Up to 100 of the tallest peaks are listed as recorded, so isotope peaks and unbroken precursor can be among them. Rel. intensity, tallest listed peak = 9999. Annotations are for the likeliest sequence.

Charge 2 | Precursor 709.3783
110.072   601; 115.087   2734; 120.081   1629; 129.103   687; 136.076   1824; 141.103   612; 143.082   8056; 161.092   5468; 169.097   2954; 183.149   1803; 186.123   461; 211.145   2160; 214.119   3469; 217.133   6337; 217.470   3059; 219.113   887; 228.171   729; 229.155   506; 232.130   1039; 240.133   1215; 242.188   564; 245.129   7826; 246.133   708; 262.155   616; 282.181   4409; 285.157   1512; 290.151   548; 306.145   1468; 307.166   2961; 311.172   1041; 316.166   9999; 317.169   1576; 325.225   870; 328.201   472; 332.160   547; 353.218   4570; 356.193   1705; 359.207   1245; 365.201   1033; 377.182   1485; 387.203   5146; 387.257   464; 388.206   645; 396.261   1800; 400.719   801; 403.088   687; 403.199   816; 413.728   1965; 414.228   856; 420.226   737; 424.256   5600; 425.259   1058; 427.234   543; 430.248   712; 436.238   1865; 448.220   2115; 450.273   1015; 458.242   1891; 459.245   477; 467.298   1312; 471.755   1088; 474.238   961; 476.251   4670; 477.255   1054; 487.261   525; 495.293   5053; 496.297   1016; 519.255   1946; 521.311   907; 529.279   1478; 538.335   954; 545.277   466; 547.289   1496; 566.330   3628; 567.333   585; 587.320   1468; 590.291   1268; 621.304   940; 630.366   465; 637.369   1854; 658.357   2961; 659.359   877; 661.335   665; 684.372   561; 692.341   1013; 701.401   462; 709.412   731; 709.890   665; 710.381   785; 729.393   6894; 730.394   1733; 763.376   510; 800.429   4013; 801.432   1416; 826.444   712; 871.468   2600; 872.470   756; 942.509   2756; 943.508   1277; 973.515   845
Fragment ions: y2 (161.092); y3 (232.130); y5 (476.251); y6 (547.289); b2 (143.082); b3 (214.119); b4 (311.172); b5 (424.256); b6 (495.293); b7 (566.330); b8 (637.369); b9 (800.429); b10 (871.468); b11 (942.509); a2 (115.087); a3 (186.123); a5 (396.261); a6 (467.298); a7 (538.335); internal AAP (240.133); internal APL (282.181); internal FAA (290.151); internal AAY (306.145); internal APF (316.166); internal AAPL (353.218); internal AAAY (377.182); internal AAPF (387.203); internal YAAP (403.199); internal PLAAAY (587.320); immonium F (120.081); immonium Y (136.076); internal APF+i (317.169); internal AAPF+i (388.206); b5+i (425.259); y5+i (477.255); b6+i (496.297); b7+i (567.333); b9+i (801.432); b10+i (872.470); b11+i (943.508)
Potential peptides: {"AAAPLAAAYAAPFAAA": "very strong, 99%"}
Molecular formula: C67H100N16O18
Theoretical neutral mass: 1416.7402 Da
Error: +1.3 ppm
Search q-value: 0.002
Stretches of unproven order: P12-F13

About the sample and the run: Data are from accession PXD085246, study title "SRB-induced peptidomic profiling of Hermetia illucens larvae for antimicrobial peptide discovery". Sample origin: Hermetia illucens. Proteolytic digestion was not part of the sample preparation. The instrument was Q Exactive HF-X, and the fragmentation method was HCD.